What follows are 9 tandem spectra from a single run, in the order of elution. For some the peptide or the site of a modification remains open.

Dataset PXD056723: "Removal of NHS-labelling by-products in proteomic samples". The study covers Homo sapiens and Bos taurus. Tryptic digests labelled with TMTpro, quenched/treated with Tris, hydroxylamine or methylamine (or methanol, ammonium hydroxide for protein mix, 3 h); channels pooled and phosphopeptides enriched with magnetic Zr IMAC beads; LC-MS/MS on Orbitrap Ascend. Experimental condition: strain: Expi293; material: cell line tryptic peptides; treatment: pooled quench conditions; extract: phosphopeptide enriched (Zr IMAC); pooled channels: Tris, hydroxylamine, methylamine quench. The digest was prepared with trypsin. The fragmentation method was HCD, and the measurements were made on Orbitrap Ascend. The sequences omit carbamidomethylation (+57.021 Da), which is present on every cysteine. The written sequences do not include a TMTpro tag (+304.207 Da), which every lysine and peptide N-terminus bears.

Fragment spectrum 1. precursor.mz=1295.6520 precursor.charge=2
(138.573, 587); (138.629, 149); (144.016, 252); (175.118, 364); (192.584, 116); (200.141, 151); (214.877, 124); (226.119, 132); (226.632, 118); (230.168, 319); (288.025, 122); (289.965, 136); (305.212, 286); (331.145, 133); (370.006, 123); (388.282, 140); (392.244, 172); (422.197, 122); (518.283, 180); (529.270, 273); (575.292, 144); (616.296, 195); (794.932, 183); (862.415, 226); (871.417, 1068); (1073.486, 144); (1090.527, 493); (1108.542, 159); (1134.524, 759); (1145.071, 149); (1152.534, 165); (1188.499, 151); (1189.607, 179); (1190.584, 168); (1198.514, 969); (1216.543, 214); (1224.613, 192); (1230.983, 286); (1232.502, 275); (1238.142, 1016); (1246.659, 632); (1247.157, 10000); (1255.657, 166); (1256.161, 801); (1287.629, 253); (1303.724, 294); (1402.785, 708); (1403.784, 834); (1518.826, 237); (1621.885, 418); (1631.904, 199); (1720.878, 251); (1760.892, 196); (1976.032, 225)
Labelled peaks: 175.118: y1+ +R, 529.270: y4+ +PQE, 616.296: y5+ +S, 871.417: y8+ +PSA, 1303.724: y9+ +K, 1402.785: y10+ +V, 392.244: b1+ +S, 1073.486: b7+, 1188.499: b8+ +D, 518.283: b3-H3PO4+, 862.415: b6-H3PO4+, 1090.527: b8-H3PO4+, 1189.607: b9-H3PO4+, 1621.885: b10-H3PO4+, 1246.659: precursor-H3PO4++, 305.212: tag ion, 1403.784: y10+ iso1
Possible identities:
- SGS[Phospho]SQELDVKPSASPQER: medium
- SGSS[Phospho]QELDVKPSASPQER: very low

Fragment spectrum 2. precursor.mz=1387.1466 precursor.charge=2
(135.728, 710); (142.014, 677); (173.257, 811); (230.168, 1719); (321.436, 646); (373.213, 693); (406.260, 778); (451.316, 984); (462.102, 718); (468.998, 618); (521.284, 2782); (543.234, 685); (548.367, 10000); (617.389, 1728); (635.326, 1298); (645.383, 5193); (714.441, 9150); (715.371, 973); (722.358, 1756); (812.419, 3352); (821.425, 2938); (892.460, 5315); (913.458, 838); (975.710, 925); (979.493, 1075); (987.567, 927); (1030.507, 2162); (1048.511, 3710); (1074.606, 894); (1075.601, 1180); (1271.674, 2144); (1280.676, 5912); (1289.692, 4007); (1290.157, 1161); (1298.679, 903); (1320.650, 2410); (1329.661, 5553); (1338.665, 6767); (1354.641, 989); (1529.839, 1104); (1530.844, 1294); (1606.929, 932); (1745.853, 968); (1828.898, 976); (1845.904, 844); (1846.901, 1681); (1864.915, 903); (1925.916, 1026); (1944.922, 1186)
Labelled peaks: 451.316: y1+ +K, 548.367: y2+ +P, 715.371: y3+ +S[Phospho], 812.419: y4+ +P, 913.458: y5+ +T, 406.260: b1+ +T, 521.284: b2+ +D, 635.326: b3+ +N, 722.358: b4+ +S, 821.425: b5+ +V, 892.460: b6+ +A, 979.493: b7+ +S, 617.389: y3-H3PO4+, 714.441: y4-H3PO4+, 987.567: y7-H3PO4+, 1074.606: y8-H3PO4+, 1529.839: y13-H3PO4+, 1048.511: b8-H3PO4+, 1075.601: y8-H3PO4+ iso1, 1530.844: y13-H3PO4+ iso1
Possible identities:
- TDNSVASS[Phospho]PSSAISTATPS[Phospho]PK: high

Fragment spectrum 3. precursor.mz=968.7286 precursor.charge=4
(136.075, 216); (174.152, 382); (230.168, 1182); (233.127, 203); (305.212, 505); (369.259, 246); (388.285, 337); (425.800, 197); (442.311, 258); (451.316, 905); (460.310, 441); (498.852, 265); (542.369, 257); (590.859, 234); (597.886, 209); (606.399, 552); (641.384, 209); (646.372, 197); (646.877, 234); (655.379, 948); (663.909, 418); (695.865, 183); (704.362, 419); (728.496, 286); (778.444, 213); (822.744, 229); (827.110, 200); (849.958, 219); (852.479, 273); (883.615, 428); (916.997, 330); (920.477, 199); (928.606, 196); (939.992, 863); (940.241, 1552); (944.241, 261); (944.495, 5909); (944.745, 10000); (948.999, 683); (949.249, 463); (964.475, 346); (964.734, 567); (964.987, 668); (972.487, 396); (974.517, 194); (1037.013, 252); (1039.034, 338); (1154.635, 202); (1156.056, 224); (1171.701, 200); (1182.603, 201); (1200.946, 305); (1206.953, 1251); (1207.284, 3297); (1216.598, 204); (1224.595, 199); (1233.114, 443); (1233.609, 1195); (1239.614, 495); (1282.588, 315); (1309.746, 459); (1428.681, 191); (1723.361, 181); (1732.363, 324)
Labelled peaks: 451.316: y1+ +K, 883.615: y2+ +K, 442.311: y2++, 498.852: y3++ +I, 542.369: y4++ +S, 606.399: y5++ +Q, 663.909: y6++ +D, 778.444: y8++ +ND, 1233.114: y15++, 369.259: b1++ +K, 425.800: b2++ +L, 704.362: b7++, 597.886: y5-NH3++, 460.310: b3-H3PO4++, 590.859: b6-H3PO4++, 1309.746: b7-H3PO4+, 655.379: b7-H3PO4++, 849.958: b10-H3PO4++, 944.241: precursor-H3PO4++++, 964.475: precursor-NH3++++, 136.075: immonium Y, 305.212: tag ion, 964.734: precursor-NH3++++ iso1, 964.987: precursor-NH3++++ iso2, 1233.609: y15++ iso1
Possible identities:
- KLS[Phospho]SSSEPYEEDEFNDDQSIKK: medium
- KLSS[Phospho]SSEPYEEDEFNDDQSIKK: very low

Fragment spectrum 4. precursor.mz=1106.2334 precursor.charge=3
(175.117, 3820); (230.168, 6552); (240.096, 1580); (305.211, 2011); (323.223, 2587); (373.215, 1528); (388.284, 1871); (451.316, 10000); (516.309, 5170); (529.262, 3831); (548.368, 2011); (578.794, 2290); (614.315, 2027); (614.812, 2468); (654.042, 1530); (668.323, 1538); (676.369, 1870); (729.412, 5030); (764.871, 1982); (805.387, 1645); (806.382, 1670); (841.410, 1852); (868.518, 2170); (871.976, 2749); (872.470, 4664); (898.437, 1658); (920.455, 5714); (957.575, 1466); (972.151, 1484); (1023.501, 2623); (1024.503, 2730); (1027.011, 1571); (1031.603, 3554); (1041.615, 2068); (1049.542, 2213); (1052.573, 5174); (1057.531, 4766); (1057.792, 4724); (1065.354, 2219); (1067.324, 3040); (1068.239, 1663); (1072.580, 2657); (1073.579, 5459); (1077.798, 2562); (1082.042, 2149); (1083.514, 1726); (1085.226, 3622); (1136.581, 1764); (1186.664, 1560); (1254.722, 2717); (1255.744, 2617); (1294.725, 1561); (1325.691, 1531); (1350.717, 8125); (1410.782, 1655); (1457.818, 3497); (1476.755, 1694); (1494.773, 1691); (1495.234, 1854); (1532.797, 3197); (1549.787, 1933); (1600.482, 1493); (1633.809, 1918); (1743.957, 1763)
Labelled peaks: 175.117: y1+ +R, 373.215: y3+ +PT, 1031.603: y6+ +PEK, 516.309: y6++, 1457.818: y10+, 729.412: y10++, 871.976: y13++ +PTS, 1325.691: y21++, 1023.501: b6+, 1136.581: b7+ +L, 1350.717: b9+ +LT, 1082.042: y17-H2O++, 1072.580: b7-CH4SO+, 1476.755: b11-H3PO4+, 1073.579: precursor-H3PO4+++, 305.211: tag ion, 872.470: y13++ iso1, 1024.503: b6+ iso1
Possible identities:
- NM[Oxidation]TVEQLLTGS[Phospho]PTSPTVEPEKPTR: low
- NM[Oxidation]TVEQLLTGSPTS[Phospho]PTVEPEKPTR: very low
- NM[Oxidation]TVEQLLT[Phospho]GSPTSPTVEPEKPTR: very low

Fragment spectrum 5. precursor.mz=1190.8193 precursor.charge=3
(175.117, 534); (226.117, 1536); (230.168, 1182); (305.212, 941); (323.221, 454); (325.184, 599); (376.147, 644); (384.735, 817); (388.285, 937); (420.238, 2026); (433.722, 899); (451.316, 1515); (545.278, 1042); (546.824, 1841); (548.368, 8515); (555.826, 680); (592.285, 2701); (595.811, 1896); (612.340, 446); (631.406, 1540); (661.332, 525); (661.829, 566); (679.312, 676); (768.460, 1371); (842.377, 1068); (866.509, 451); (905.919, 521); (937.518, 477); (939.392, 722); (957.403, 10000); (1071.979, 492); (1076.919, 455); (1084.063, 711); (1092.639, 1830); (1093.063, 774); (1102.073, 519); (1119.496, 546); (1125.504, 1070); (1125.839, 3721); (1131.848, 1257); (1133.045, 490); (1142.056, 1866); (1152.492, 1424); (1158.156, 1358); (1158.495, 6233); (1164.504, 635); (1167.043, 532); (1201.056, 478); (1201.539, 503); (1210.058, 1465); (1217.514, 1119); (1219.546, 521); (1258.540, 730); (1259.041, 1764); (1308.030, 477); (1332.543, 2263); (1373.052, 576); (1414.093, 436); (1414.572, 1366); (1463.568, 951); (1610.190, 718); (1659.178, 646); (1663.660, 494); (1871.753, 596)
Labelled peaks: 451.316: y1+ +K, 548.368: y2+ +P, 433.722: y4++ +HT[Phospho], 595.811: y7++ +PQV, 661.332: y8++ +M, 420.238: b1+ +D, 592.285: b3+ +GD, 679.312: b4+ +S, 842.377: b5+ +Y, 957.403: b6+ +D, 1217.514: b8+ +PY, 1332.543: b9+ +D, 631.406: y3-H3PO4+, 768.460: y4-H3PO4+, 384.735: y4-H3PO4++, 1092.639: y7-H3PO4+, 546.824: y7-H3PO4++, 612.340: y8-H3PO4++, 1258.540: y18-H3PO4++, 939.392: b6-H2O+, 1663.660: b12-H3PO4+, 1158.156: precursor-H3PO4+++, 226.117: PQ internal, 325.184: PQV internal, 376.147: YDP internal, 305.212: tag ion, 661.829: y8++ iso1, 1259.041: y18-H3PO4++ iso1
Possible identities:
- DGDSYDPYDFS[Phospho]DTEEEMPQVHT[Phospho]PK: medium
- DGDSYDPYDFSDT[Phospho]EEEMPQVHT[Phospho]PK: very low

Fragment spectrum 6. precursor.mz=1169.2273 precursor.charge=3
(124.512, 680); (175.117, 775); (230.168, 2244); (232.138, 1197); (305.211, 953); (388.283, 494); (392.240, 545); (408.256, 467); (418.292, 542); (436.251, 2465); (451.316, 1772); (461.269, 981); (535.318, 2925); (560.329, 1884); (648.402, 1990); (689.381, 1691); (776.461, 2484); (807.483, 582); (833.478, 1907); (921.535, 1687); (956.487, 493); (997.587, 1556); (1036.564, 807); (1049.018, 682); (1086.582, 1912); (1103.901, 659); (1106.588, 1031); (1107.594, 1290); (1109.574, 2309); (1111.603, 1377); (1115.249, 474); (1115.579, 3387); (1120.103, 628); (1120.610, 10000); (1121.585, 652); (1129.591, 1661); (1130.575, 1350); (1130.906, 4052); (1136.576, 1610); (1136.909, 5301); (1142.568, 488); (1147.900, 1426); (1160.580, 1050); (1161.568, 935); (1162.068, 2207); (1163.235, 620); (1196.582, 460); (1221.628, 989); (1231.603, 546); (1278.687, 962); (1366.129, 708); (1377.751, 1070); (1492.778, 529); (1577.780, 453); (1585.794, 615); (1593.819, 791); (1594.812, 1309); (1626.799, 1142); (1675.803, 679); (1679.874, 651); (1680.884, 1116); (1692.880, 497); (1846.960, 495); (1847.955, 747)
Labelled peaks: 175.117: y1+ +R, 232.138: y2+ +G, 921.535: y5+ +QKE, 461.269: y5++, 1036.564: y6+ +D, 1278.687: y8+ +LE, 1377.751: y9+ +V, 689.381: y9++, 1492.778: y10+ +D, 1593.819: y11+ +T, 1692.880: y12+ +V, 1049.018: y16++, 1161.568: y18++ +PQ, 436.251: b1+ +M, 535.318: b2+ +V, 648.402: b3+ +I, 776.461: b4+ +Q, 833.478: b5+ +G, 1846.960: y14-CH4SO+, 1086.582: b8-H3PO4+, 408.256: a1+, 1136.576: precursor-H3PO4+++, 1147.900: precursor-CH4SO+++, 1163.235: precursor-H2O+++, 305.211: tag ion, 1136.909: precursor-H3PO4+++ iso1, 1162.068: y18++ iso1, 1594.812: y11+ iso1, 1847.955: y14-CH4SO+ iso1
Possible identities:
- MVIQGPSS[Phospho]PQGEAM[Oxidation]VTDVLEDQKEGR: medium
- MVIQGPS[Phospho]SPQGEAM[Oxidation]VTDVLEDQKEGR: very low

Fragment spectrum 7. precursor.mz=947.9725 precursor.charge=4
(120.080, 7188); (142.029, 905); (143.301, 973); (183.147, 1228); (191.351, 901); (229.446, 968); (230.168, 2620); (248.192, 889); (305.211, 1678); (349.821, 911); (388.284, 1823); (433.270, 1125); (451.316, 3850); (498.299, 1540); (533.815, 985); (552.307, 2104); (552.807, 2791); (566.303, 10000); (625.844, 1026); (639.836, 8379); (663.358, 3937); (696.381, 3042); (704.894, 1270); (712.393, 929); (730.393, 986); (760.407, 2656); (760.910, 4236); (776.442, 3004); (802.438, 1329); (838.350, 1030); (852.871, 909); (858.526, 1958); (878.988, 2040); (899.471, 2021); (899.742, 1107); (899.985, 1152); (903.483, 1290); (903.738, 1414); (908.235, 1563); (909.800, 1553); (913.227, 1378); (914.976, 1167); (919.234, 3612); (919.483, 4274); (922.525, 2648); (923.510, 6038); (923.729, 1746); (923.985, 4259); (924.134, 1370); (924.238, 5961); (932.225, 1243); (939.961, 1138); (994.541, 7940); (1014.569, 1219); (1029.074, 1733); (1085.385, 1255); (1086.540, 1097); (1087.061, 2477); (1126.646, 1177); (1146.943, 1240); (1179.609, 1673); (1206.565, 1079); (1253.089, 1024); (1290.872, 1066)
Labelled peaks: 451.316: y1+ +K, 712.393: y3+ +NM[Oxidation], 922.525: y5+ +PL, 433.270: b1+ +Q, 663.358: b3+ +TE, 776.442: b4+ +L, 923.510: b5+ +F, 994.541: b6+ +A, 566.303: b7++ +H, 639.836: b8++ +F, 696.381: b9++ +I, 760.407: b10++ +Q, 858.526: y5-CH4SO+, 120.080: immonium F, 305.211: tag ion, 760.910: b10++ iso1
Possible identities:
- QTELFAHFIQPSAQKS[Phospho]PTS[Phospho]PLNM[Oxidation]K: low
- QTELFAHFIQPS[Phospho]AQKSPTS[Phospho]PLNM[Oxidation]K: very low
- QTELFAHFIQPSAQKSPT[Phospho]S[Phospho]PLNM[Oxidation]K: very low
- QTELFAHFIQPS[Phospho]AQKS[Phospho]PTSPLNM[Oxidation]K: very low

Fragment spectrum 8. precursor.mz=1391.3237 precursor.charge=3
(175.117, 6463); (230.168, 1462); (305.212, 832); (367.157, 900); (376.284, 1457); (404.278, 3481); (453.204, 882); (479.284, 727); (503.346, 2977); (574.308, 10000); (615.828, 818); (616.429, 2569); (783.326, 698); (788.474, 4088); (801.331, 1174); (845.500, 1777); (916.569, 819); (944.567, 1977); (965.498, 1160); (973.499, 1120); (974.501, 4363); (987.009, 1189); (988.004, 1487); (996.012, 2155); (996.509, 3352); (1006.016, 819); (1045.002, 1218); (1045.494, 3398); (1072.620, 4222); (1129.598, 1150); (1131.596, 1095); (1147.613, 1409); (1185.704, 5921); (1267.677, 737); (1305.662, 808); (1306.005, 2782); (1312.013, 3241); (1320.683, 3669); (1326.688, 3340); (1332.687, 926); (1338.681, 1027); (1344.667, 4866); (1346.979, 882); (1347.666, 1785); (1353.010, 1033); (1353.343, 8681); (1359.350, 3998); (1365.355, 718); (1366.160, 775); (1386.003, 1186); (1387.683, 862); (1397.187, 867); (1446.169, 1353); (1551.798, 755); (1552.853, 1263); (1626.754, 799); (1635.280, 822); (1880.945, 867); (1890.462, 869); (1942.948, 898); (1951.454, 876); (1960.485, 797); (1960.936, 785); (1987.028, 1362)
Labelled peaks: 175.117: y1+ +R, 453.204: y3+ +YD, 1147.613: y10+, 574.308: y10++, 1045.002: y19++, 404.278: b1+ +V, 503.346: b2+ +V, 616.429: b3+ +L, 788.474: b5+ +GD, 845.500: b6+ +G, 944.567: b7+ +V, 1072.620: b8+ +Q, 1185.704: b9+ +L, 1129.598: y10-H2O+, 615.828: y11-H3PO4++, 996.012: y19-H3PO4++, 376.284: a1+, 916.569: a7+, 367.157: PPGD internal, 305.212: tag ion, 996.509: y19-H3PO4++ iso1
Possible identities:
- VVLGDGVQLPPGDYSTT[Phospho]PGGTLFSTT[Phospho]PGGTRIIYDR: low
- VVLGDGVQLPPGDYS[Phospho]TTPGGTLFSTT[Phospho]PGGTRIIYDR: very low
- VVLGDGVQLPPGDY[Phospho]STTPGGTLFSTT[Phospho]PGGTRIIYDR: very low
- VVLGDGVQLPPGDYSTT[Phospho]PGGTLFS[Phospho]TTPGGTRIIYDR: very low

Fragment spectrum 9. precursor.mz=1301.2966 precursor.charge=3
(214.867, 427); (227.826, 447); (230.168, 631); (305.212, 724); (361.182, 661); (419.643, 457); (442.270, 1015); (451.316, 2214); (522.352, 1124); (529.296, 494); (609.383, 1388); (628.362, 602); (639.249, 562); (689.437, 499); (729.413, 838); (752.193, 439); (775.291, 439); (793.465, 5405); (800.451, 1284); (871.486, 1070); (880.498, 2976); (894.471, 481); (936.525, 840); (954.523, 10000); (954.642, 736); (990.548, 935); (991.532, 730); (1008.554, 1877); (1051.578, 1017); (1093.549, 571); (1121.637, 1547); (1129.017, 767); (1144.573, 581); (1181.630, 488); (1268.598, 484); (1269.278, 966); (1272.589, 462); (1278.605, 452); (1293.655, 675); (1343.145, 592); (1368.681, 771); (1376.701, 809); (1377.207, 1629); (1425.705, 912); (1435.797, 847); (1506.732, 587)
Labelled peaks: 451.316: y1+ +K, 522.352: y2+ +A, 609.383: y3+ +S, 793.465: y5+ +PS, 880.498: y6+ +S, 1008.554: y7+ +Q, 1121.637: y8+ +L, 1435.797: y11+ +SNL, 1425.705: y25++, 442.270: b1+ +H, 529.296: b2+ +S, 628.362: b3+ +V, 729.413: b4+ +T, 800.451: b5+ +A, 871.486: b6+ +A, 990.548: y7-H2O+, 991.532: y7-NH3+, 1376.701: y25-H3PO4++, 954.523: b7-H3PO4+, 1051.578: b8-H3PO4+, 305.212: tag ion, 1377.207: y25-H3PO4++ iso1
Possible identities:
- HSVTAAT[Phospho]PPPS[Phospho]PTSGESGDLLSNLLQSPSSAK: low
- HSVTAAT[Phospho]PPPSPTSGES[Phospho]GDLLSNLLQSPSSAK: very low
- HSVTAAT[Phospho]PPPSPTS[Phospho]GESGDLLSNLLQSPSSAK: very low
- HSVTAATPPPS[Phospho]PTSGES[Phospho]GDLLSNLLQSPSSAK: very low